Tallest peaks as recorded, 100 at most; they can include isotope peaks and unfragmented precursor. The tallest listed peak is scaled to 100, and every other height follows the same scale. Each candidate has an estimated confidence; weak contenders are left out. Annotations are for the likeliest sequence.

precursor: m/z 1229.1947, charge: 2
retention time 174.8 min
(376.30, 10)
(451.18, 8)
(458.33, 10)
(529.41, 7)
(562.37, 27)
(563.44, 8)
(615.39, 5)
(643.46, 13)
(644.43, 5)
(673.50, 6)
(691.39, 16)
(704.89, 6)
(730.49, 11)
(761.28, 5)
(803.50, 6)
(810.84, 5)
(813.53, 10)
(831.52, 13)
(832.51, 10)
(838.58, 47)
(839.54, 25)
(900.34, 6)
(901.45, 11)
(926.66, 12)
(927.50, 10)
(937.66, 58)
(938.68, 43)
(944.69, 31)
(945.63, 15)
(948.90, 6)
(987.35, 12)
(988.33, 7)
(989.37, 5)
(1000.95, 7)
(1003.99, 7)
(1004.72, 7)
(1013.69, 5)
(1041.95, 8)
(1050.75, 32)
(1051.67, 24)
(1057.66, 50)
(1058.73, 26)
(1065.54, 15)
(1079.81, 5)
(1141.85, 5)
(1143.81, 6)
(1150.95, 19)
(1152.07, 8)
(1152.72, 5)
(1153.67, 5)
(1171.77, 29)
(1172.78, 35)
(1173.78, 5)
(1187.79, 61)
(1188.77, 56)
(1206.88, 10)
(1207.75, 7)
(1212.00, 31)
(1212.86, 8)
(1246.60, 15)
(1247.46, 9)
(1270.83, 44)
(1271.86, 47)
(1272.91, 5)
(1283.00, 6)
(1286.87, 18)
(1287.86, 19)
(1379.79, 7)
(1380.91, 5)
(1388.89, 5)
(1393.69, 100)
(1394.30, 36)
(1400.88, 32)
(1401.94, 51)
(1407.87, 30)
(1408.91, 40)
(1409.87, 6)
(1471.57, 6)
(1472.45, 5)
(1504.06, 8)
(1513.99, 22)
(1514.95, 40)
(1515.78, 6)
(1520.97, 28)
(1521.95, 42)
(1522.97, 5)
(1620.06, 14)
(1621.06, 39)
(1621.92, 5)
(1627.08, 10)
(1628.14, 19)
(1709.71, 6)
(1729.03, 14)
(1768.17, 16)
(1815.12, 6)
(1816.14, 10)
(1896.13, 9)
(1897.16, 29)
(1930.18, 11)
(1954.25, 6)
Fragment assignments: 376.30 [y1+ +K(+229.16)], 562.37 [y3+ +GE], 691.39 [y4+ +E], 838.58 [y5+ +F], 937.66 [y6+ +V], 1050.75 [y7+ +I], 1187.79 [y8+ +H], 1286.87 [y9+ +V], 1400.88 [y10+ +N], 1513.99 [y11+ +L], 1627.08 [y12+ +L], 1815.12 [y14+ +ST], 458.33 [b2+ +(+229.16)-VE], 529.41 [b3+ +A], 643.46 [b4+ +N], 730.49 [b5+ +S], 831.52 [b6+ +T], 944.69 [b7+ +L], 1057.66 [b8+ +L], 1171.77 [b9+ +N], 1270.83 [b10+ +V], 1407.87 [b11+ +H], 1520.97 [b12+ +I], 1620.06 [b13+ +V], 1896.13 [b15+ +FE], 1041.95 [b17++ +GE], 673.50 [y4-H2O+], 813.53 [b6-H2O+], 926.66 [b7-H2O+], 1504.06 [b12-NH3+], 615.39 [a4+], 803.50 [a6+], 1143.81 [a9+], 1379.79 [a11+], 563.44 [y3+ isotope], 644.43 [b4+ isotope], 839.54 [y5+ isotope], 938.68 [y6+ isotope], 945.63 [b7+ isotope], 1051.67 [y7+ isotope], 1058.73 [b8+ isotope], 1188.77 [y8+ isotope], 1287.86 [y9+ isotope]
Match: (+229.16)-VEANSTLLNVHIVFEGEK(+229.16) (0.99)
Formula: C105[13C]8H183N25[15N]2O33; Calculated monoisotopic mass: 2456.3681 Da; Mass error: +2.8 ppm; Explained intensity: 52%; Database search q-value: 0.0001; Protein match: Cysteine and histidine-rich domain-containing protein 1 (CHORDC1, Q9UHD1); Protein's organism: Homo sapiens; Precursor neutral mass: 2456.375 Da; Order not shown by the fragments: V1-E2, G16-E17

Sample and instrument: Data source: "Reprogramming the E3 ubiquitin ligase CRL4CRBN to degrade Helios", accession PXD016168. The biological material was derived from Homo sapiens. Sample details: run type: fraction series; strain: Jurkat; material: cells; health: T-cell acute lymphoblastic leukemia cell line; time: 4 hours; tmt channels: vehicle (DMSO) x3, ALV1 1 µM, ALV2 1 µM; fraction: 17. Proteolytic enzyme: trypsin. For these measurements the instrument was Orbitrap Fusion Lumos and fragmentation was done by CID. Fragment m/z values are accurate only to about 0.5.